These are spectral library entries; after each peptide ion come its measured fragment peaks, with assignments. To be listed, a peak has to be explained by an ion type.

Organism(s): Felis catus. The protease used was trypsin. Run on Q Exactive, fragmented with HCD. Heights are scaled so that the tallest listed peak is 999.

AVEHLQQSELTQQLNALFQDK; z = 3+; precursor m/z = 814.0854
(101.071 255) imm. Q / (110.072 99) imm. H / (120.081 155) imm. F / (129.102 144) y1-H2O / (143.118 137) a2
(147.113 141) y1 / (171.113 92) b2 / (197.129 177) internal LT-H2O / (215.139 125) internal LT / (217.082 100) internal SE
(230.114 999) internal TQ / (242.150 130) internal LQ / (257.124 163) internal QQ / (262.140 354) y2 / (299.172 174) internal LNA
(343.198 374) internal LTQ / (358.172 129) internal TQQ / (372.188 149) y3-H2O / (373.171 194) y3-NH3 / (390.198 307) y3
(437.214 175) b4 / (502.743 179) b9-H2O++ / (511.749 174) b9++ / (537.266 757) y4 / (550.301 234) b5
(609.811 135) b11-H2O++ / (610.305 102) b11-NH3++ / (618.815 159) b11++ / (650.351 317) y5 / (678.358 268) b6
(721.389 330) y6 / (746.869 138) b13++ / (806.412 270) b7 / (835.430 673) y7 / (875.441 125) b8-H2O
(893.448 126) b8 / (895.952 94) b16++ / (948.514 488) y8 / (1004.482 149) b9-H2O / (1022.490 618) b9
(1059.547 238) y9-NH3 / (1076.574 277) y9 / (1135.575 363) b10 / (1187.599 129) y10-NH3 / (1218.618 151) b11-H2O
(1236.616 131) b11 / (1305.671 115) y11
Reliability: 99%